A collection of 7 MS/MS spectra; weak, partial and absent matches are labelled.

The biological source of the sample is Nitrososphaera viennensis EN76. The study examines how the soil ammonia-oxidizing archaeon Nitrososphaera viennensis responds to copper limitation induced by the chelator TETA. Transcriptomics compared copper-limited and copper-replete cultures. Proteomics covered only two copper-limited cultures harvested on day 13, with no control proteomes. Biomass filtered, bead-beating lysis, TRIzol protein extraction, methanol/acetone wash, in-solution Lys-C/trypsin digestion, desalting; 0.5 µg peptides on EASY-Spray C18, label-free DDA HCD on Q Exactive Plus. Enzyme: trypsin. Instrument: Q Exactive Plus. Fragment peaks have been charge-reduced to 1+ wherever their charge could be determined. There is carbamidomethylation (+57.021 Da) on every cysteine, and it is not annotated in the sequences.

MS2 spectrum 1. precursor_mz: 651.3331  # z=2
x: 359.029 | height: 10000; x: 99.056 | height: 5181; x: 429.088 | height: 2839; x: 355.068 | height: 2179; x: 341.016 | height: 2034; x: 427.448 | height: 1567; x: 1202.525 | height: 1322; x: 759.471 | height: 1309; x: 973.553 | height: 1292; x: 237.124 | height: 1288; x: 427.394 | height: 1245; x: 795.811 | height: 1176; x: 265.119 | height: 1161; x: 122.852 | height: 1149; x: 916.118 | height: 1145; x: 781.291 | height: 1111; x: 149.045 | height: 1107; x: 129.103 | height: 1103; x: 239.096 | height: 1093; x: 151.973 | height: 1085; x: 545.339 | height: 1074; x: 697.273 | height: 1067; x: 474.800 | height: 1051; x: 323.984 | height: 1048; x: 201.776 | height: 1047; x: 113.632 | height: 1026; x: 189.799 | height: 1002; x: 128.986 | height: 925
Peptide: TYMM(+15.99)TIIKER, probability 55%; alternatively TYM(+15.99)MTIIKER, probability 30%
Explained peaks, taking the likeliest candidate:
x: 359.029 | height: 10000 | ion: none; x: 99.056 | height: 5181 | ion: none; x: 429.088 | height: 2839 | ion: none; x: 355.068 | height: 2179 | ion: none; x: 341.016 | height: 2034 | ion: none; x: 427.448 | height: 1567 | ion: none; x: 1202.525 | height: 1322 | ion: none; x: 759.471 | height: 1309 | ion: y6; x: 973.553 | height: 1292 | ion: y8-CH4SO; x: 237.124 | height: 1288 | ion: a2; x: 427.394 | height: 1245 | ion: none; x: 795.811 | height: 1176 | ion: none; x: 265.119 | height: 1161 | ion: b2; x: 122.852 | height: 1149 | ion: none; x: 916.118 | height: 1145 | ion: none; x: 781.291 | height: 1111 | ion: none; x: 149.045 | height: 1107 | ion: none; x: 129.103 | height: 1103 | ion: none; x: 239.096 | height: 1093 | ion: none; x: 151.973 | height: 1085 | ion: none; x: 545.339 | height: 1074 | ion: y4; x: 697.273 | height: 1067 | ion: none; x: 474.800 | height: 1051 | ion: none; x: 323.984 | height: 1048 | ion: none; x: 201.776 | height: 1047 | ion: none; x: 113.632 | height: 1026 | ion: none; x: 189.799 | height: 1002 | ion: none; x: 128.986 | height: 925 | ion: none

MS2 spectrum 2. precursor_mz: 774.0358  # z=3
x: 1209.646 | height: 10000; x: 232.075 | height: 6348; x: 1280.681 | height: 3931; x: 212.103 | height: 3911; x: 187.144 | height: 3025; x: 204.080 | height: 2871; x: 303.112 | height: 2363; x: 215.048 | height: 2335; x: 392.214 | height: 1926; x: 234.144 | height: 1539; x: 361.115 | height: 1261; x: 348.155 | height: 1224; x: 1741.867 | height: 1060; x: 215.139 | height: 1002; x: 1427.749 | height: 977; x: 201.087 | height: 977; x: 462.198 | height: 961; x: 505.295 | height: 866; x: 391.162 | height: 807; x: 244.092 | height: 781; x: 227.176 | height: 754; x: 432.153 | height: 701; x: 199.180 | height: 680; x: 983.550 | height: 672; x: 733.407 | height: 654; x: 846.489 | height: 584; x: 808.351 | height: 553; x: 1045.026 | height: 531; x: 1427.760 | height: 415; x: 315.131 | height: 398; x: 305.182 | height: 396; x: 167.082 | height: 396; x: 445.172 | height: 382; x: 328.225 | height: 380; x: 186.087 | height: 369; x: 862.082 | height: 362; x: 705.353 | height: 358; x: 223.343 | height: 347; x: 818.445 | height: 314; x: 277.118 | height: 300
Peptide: ACAEFANEFAPEHLEVISASK, probability 99%
Explained peaks:
x: 1209.646 | height: 10000 | ion: y11; x: 232.075 | height: 6348 | ion: b2; x: 1280.681 | height: 3931 | ion: y12; x: 212.103 | height: 3911 | ion: none; x: 187.144 | height: 3025 | ion: none; x: 204.080 | height: 2871 | ion: a2; x: 303.112 | height: 2363 | ion: b3; x: 215.048 | height: 2335 | ion: none; x: 392.214 | height: 1926 | ion: y4; x: 234.144 | height: 1539 | ion: y2; x: 361.115 | height: 1261 | ion: internal CAE; x: 348.155 | height: 1224 | ion: internal AEF; x: 1741.867 | height: 1060 | ion: y16; x: 215.139 | height: 1002 | ion: none; x: 1427.749 | height: 977 | ion: y13; x: 201.087 | height: 977 | ion: internal AE; x: 462.198 | height: 961 | ion: internal EFAN; x: 505.295 | height: 866 | ion: y5; x: 391.162 | height: 807 | ion: internal NEF; x: 244.092 | height: 781 | ion: internal NE; x: 227.176 | height: 754 | ion: none; x: 432.153 | height: 701 | ion: b4; x: 199.180 | height: 680 | ion: none; x: 983.550 | height: 672 | ion: y9; x: 733.407 | height: 654 | ion: y7; x: 846.489 | height: 584 | ion: y8; x: 808.351 | height: 553 | ion: none; x: 1045.026 | height: 531 | ion: none; x: 1427.760 | height: 415 | ion: none; x: 315.131 | height: 398 | ion: internal ANE; x: 305.182 | height: 396 | ion: y3; x: 167.082 | height: 396 | ion: none; x: 445.172 | height: 382 | ion: none; x: 328.225 | height: 380 | ion: none; x: 186.087 | height: 369 | ion: internal AN; x: 862.082 | height: 362 | ion: none; x: 705.353 | height: 358 | ion: internal PEHLEV; x: 223.343 | height: 347 | ion: none; x: 818.445 | height: 314 | ion: none; x: 277.118 | height: 300 | ion: internal EF

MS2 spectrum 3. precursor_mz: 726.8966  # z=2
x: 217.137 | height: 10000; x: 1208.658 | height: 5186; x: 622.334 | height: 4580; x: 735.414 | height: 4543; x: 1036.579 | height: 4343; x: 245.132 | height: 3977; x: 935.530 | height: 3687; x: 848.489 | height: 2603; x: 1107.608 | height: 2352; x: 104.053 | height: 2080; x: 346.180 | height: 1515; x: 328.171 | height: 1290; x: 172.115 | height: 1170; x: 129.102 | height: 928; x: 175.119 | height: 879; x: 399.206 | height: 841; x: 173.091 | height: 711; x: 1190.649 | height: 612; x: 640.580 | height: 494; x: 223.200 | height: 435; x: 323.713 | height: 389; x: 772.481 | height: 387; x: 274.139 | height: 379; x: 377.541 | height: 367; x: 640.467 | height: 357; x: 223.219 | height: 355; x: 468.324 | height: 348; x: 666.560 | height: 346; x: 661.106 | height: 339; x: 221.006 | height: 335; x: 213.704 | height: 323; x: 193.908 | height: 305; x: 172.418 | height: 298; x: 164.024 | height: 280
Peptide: MITATSILGNIYR, probability 99%
Explained peaks:
x: 217.137 | height: 10000 | ion: a2; x: 1208.658 | height: 5186 | ion: y11; x: 622.334 | height: 4580 | ion: y5; x: 735.414 | height: 4543 | ion: y6; x: 1036.579 | height: 4343 | ion: y9; x: 245.132 | height: 3977 | ion: b2; x: 935.530 | height: 3687 | ion: y8; x: 848.489 | height: 2603 | ion: y7; x: 1107.608 | height: 2352 | ion: y10; x: 104.053 | height: 2080 | ion: M immonium; x: 346.180 | height: 1515 | ion: b3; x: 328.171 | height: 1290 | ion: b3-H2O; x: 172.115 | height: 1170 | ion: none; x: 129.102 | height: 928 | ion: none; x: 175.119 | height: 879 | ion: y1; x: 399.206 | height: 841 | ion: b4-H2O; x: 173.091 | height: 711 | ion: internal TA; x: 1190.649 | height: 612 | ion: y11-H2O; x: 640.580 | height: 494 | ion: none; x: 223.200 | height: 435 | ion: none; x: 323.713 | height: 389 | ion: none; x: 772.481 | height: 387 | ion: none; x: 274.139 | height: 379 | ion: internal TAT; x: 377.541 | height: 367 | ion: none; x: 640.467 | height: 357 | ion: none; x: 223.219 | height: 355 | ion: none; x: 468.324 | height: 348 | ion: none; x: 666.560 | height: 346 | ion: none; x: 661.106 | height: 339 | ion: none; x: 221.006 | height: 335 | ion: none; x: 213.704 | height: 323 | ion: none; x: 193.908 | height: 305 | ion: none; x: 172.418 | height: 298 | ion: none; x: 164.024 | height: 280 | ion: none

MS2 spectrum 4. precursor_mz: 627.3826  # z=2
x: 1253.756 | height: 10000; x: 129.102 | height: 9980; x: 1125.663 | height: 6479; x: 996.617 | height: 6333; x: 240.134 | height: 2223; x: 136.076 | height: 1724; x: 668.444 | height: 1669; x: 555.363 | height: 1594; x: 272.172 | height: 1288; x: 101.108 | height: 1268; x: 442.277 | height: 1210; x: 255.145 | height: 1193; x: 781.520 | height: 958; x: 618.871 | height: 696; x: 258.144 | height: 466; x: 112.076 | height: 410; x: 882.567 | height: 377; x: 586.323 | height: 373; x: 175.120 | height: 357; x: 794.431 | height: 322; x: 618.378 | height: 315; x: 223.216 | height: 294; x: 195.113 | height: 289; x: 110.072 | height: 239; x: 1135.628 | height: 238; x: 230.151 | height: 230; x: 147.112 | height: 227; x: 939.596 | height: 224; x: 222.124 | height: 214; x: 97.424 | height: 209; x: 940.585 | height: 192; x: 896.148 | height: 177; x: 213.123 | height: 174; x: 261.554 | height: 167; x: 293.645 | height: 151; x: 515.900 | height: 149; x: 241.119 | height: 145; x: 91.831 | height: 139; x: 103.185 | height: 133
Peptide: KEGGTLILGIPR, probability 99%
Explained peaks:
x: 1253.756 | height: 10000 | ion: precursor; x: 129.102 | height: 9980 | ion: none; x: 1125.663 | height: 6479 | ion: y11; x: 996.617 | height: 6333 | ion: y10; x: 240.134 | height: 2223 | ion: b2-H2O; x: 136.076 | height: 1724 | ion: none; x: 668.444 | height: 1669 | ion: y6; x: 555.363 | height: 1594 | ion: y5; x: 272.172 | height: 1288 | ion: y2; x: 101.108 | height: 1268 | ion: a1; x: 442.277 | height: 1210 | ion: y4; x: 255.145 | height: 1193 | ion: y2-NH3; x: 781.520 | height: 958 | ion: y7; x: 618.871 | height: 696 | ion: precursor-NH3++; x: 258.144 | height: 466 | ion: b2; x: 112.076 | height: 410 | ion: none; x: 882.567 | height: 377 | ion: y8; x: 586.323 | height: 373 | ion: b6; x: 175.120 | height: 357 | ion: y1; x: 794.431 | height: 322 | ion: none; x: 618.378 | height: 315 | ion: precursor-H2O++; x: 223.216 | height: 294 | ion: none; x: 195.113 | height: 289 | ion: none; x: 110.072 | height: 239 | ion: none; x: 1135.628 | height: 238 | ion: none; x: 230.151 | height: 230 | ion: a2; x: 147.112 | height: 227 | ion: none; x: 939.596 | height: 224 | ion: y9; x: 222.124 | height: 214 | ion: none; x: 97.424 | height: 209 | ion: none; x: 940.585 | height: 192 | ion: none; x: 896.148 | height: 177 | ion: none; x: 213.123 | height: 174 | ion: none; x: 261.554 | height: 167 | ion: none; x: 293.645 | height: 151 | ion: none; x: 515.900 | height: 149 | ion: none; x: 241.119 | height: 145 | ion: b2-NH3; x: 91.831 | height: 139 | ion: none; x: 103.185 | height: 133 | ion: none

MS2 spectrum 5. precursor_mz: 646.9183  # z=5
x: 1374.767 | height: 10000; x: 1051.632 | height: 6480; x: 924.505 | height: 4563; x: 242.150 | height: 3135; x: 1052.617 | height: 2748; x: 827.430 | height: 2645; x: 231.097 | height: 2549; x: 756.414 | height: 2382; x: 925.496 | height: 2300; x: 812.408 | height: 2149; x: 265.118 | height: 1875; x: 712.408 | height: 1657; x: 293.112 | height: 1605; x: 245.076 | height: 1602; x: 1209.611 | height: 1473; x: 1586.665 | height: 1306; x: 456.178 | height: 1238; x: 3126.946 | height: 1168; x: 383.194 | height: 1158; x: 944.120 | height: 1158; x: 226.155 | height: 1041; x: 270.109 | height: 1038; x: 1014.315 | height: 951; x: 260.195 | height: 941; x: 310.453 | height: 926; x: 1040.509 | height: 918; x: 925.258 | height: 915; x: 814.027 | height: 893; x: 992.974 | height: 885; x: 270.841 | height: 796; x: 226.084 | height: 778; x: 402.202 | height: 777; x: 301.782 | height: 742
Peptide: IGTEADELGTRVSYDGRPENDKDYAAFLK, probability 60%
Explained peaks:
x: 1374.767 | height: 10000 | ion: none; x: 1051.632 | height: 6480 | ion: none; x: 924.505 | height: 4563 | ion: none; x: 242.150 | height: 3135 | ion: none; x: 1052.617 | height: 2748 | ion: none; x: 827.430 | height: 2645 | ion: y7; x: 231.097 | height: 2549 | ion: none; x: 756.414 | height: 2382 | ion: none; x: 925.496 | height: 2300 | ion: none; x: 812.408 | height: 2149 | ion: y14++; x: 265.118 | height: 1875 | ion: none; x: 712.408 | height: 1657 | ion: y6; x: 293.112 | height: 1605 | ion: none; x: 245.076 | height: 1602 | ion: none; x: 1209.611 | height: 1473 | ion: none; x: 1586.665 | height: 1306 | ion: none; x: 456.178 | height: 1238 | ion: none; x: 3126.946 | height: 1168 | ion: none; x: 383.194 | height: 1158 | ion: b4-H2O; x: 944.120 | height: 1158 | ion: y25+++; x: 226.155 | height: 1041 | ion: none; x: 270.109 | height: 1038 | ion: none; x: 1014.315 | height: 951 | ion: none; x: 260.195 | height: 941 | ion: y2; x: 310.453 | height: 926 | ion: none; x: 1040.509 | height: 918 | ion: none; x: 925.258 | height: 915 | ion: none; x: 814.027 | height: 893 | ion: none; x: 992.974 | height: 885 | ion: none; x: 270.841 | height: 796 | ion: none; x: 226.084 | height: 778 | ion: none; x: 402.202 | height: 777 | ion: none; x: 301.782 | height: 742 | ion: none

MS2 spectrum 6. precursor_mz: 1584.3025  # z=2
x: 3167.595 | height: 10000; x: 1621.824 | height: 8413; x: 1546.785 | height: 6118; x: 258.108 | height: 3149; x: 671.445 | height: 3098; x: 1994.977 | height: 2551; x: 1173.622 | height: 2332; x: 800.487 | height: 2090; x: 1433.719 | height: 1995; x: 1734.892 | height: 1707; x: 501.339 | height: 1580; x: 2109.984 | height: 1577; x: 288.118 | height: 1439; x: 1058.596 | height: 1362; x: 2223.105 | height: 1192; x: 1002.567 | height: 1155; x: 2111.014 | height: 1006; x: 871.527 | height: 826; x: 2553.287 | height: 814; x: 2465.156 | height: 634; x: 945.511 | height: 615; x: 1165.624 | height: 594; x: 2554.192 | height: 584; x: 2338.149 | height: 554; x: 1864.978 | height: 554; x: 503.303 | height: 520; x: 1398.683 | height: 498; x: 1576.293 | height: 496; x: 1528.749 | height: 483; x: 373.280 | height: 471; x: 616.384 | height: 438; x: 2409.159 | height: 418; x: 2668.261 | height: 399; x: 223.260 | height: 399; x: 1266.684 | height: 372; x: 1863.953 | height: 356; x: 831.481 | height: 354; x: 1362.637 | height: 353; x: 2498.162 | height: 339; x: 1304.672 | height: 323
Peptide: IKFNLSGANLDMELPEETYMAEGLQIIK, probability 99%
Explained peaks:
x: 3167.595 | height: 10000 | ion: precursor; x: 1621.824 | height: 8413 | ion: y14; x: 1546.785 | height: 6118 | ion: b14; x: 258.108 | height: 3149 | ion: internal AEG; x: 671.445 | height: 3098 | ion: y6; x: 1994.977 | height: 2551 | ion: y17; x: 1173.622 | height: 2332 | ion: b11; x: 800.487 | height: 2090 | ion: y7; x: 1433.719 | height: 1995 | ion: b13; x: 1734.892 | height: 1707 | ion: y15; x: 501.339 | height: 1580 | ion: y4; x: 2109.984 | height: 1577 | ion: y18; x: 288.118 | height: 1439 | ion: none; x: 1058.596 | height: 1362 | ion: b10; x: 2223.105 | height: 1192 | ion: y19; x: 1002.567 | height: 1155 | ion: y9; x: 2111.014 | height: 1006 | ion: none; x: 871.527 | height: 826 | ion: y8; x: 2553.287 | height: 814 | ion: none; x: 2465.156 | height: 634 | ion: y22; x: 945.511 | height: 615 | ion: b9; x: 1165.624 | height: 594 | ion: y10; x: 2554.192 | height: 584 | ion: b23; x: 2338.149 | height: 554 | ion: none; x: 1864.978 | height: 554 | ion: none; x: 503.303 | height: 520 | ion: b4; x: 1398.683 | height: 498 | ion: none; x: 1576.293 | height: 496 | ion: none; x: 1528.749 | height: 483 | ion: none; x: 373.280 | height: 471 | ion: y3; x: 616.384 | height: 438 | ion: b5; x: 2409.159 | height: 418 | ion: none; x: 2668.261 | height: 399 | ion: none; x: 223.260 | height: 399 | ion: none; x: 1266.684 | height: 372 | ion: y11; x: 1863.953 | height: 356 | ion: y16; x: 831.481 | height: 354 | ion: b8; x: 1362.637 | height: 353 | ion: none; x: 2498.162 | height: 339 | ion: none; x: 1304.672 | height: 323 | ion: b12

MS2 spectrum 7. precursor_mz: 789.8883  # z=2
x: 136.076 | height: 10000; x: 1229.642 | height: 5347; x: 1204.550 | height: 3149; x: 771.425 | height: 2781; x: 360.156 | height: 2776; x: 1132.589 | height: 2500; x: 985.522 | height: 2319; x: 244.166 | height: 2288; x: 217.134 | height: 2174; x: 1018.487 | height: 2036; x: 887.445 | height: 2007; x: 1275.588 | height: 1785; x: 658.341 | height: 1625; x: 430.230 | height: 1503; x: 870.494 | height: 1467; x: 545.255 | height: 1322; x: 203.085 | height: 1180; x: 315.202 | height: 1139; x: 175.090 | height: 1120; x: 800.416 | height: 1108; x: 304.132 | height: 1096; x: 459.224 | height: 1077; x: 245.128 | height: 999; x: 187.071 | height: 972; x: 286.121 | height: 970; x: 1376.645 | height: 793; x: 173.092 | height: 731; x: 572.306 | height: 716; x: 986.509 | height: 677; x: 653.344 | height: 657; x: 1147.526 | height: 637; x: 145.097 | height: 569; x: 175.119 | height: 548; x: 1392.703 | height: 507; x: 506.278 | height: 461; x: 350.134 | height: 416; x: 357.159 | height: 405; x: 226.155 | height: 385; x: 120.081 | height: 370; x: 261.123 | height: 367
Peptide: ADYPFDVLIDDAPK, probability 99%
Explained peaks:
x: 136.076 | height: 10000 | ion: Y immonium; x: 1229.642 | height: 5347 | ion: y11; x: 1204.550 | height: 3149 | ion: none; x: 771.425 | height: 2781 | ion: y7; x: 360.156 | height: 2776 | ion: internal PFD; x: 1132.589 | height: 2500 | ion: y10; x: 985.522 | height: 2319 | ion: y9; x: 244.166 | height: 2288 | ion: y2; x: 217.134 | height: 2174 | ion: internal PF-CO; x: 1018.487 | height: 2036 | ion: none; x: 887.445 | height: 2007 | ion: none; x: 1275.588 | height: 1785 | ion: none; x: 658.341 | height: 1625 | ion: y6; x: 430.230 | height: 1503 | ion: y4; x: 870.494 | height: 1467 | ion: y8; x: 545.255 | height: 1322 | ion: y5; x: 203.085 | height: 1180 | ion: none; x: 315.202 | height: 1139 | ion: y3; x: 175.090 | height: 1120 | ion: none; x: 800.416 | height: 1108 | ion: none; x: 304.132 | height: 1096 | ion: none; x: 459.224 | height: 1077 | ion: internal PFDV; x: 245.128 | height: 999 | ion: internal PF; x: 187.071 | height: 972 | ion: b2; x: 286.121 | height: 970 | ion: none; x: 1376.645 | height: 793 | ion: none; x: 173.092 | height: 731 | ion: none; x: 572.306 | height: 716 | ion: internal PFDVL; x: 986.509 | height: 677 | ion: none; x: 653.344 | height: 657 | ion: none; x: 1147.526 | height: 637 | ion: none; x: 145.097 | height: 569 | ion: none; x: 175.119 | height: 548 | ion: none; x: 1392.703 | height: 507 | ion: y12; x: 506.278 | height: 461 | ion: none; x: 350.134 | height: 416 | ion: b3; x: 357.159 | height: 405 | ion: none; x: 226.155 | height: 385 | ion: y2-H2O; x: 120.081 | height: 370 | ion: F immonium; x: 261.123 | height: 367 | ion: internal YP